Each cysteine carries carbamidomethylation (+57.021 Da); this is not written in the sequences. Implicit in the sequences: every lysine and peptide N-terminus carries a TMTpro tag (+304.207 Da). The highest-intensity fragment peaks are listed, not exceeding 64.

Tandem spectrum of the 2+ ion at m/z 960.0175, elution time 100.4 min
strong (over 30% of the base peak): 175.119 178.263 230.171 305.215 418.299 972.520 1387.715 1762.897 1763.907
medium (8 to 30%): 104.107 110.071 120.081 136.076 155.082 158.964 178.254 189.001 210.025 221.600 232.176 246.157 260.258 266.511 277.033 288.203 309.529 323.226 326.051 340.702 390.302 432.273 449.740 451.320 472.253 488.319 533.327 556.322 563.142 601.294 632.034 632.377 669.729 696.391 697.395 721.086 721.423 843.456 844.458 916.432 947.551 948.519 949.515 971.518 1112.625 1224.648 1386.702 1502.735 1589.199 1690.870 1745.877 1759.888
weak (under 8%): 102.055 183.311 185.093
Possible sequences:
- LDYFQPSFESLIR (prob. 0.99)
Molecular formula: C84[13C]7H136N18[15N]2O25
Calculated mass: 1918.0161 Da
Error: +2.3 ppm
Backbone bonds with an ion: 8 of 12
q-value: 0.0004
Protein match: Bridging integrator 3 (Bin3, Q9JI08)
Neutral mass: 1918.020 Da
Ions assigned: E immonium at 102.055, F immonium at 120.081, Y immonium at 136.076, y1 at 175.119, y2 at 288.203, intact tag at 305.215, a1 at 390.302, b1 at 418.299, y4 at 488.319, b2 at 533.327, b3 at 696.391, b4 at 843.456, y8 at 948.519, y8+i at 949.515, b5 at 971.518, y11 at 1386.702

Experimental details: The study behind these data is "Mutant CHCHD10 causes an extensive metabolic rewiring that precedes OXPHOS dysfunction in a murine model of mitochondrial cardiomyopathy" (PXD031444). In terms of species, the sample is from Mus musculus. The sample was digested using trypsin. Instrument = Orbitrap Fusion Lumos; fragmentation = HCD.